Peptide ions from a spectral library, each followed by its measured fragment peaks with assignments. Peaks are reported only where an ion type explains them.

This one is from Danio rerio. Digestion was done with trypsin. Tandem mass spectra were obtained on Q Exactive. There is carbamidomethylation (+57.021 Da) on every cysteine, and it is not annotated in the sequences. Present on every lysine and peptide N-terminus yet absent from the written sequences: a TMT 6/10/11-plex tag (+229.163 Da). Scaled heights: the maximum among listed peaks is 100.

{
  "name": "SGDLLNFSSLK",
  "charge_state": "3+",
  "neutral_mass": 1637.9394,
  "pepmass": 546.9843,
  "masses": [120.081,230.171,376.276,489.251,576.393,602.336,829.457],
  "heights": [84,16,46,100,24,44,14],
  "annotation": ["imm. F","whole tag","y1","b3","y3","b4","b6"]
}
How sure: 0.98

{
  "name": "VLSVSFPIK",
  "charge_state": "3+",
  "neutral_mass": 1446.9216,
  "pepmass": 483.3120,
  "masses": [120.081,230.170,301.245,329.239,376.276,442.324,489.359,529.356,586.414,628.422,697.446],
  "heights": [100,42,8,35,77,28,41,33,35,7,33],
  "annotation": ["imm. F","whole tag","a1","b1","y1","b2","y2","b3","y3","b4","b5-H2O"]
}
How sure: 0.99

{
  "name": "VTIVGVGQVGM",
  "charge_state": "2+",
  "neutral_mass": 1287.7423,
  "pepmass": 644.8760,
  "masses": [186.088,230.170,329.238,430.286,543.372,642.440,699.461,798.528],
  "heights": [11,72,13,29,53,32,100,10],
  "annotation": ["internal GQ","whole tag","b1","b2","b3","b4","b5","b6"]
}
How sure: 0.99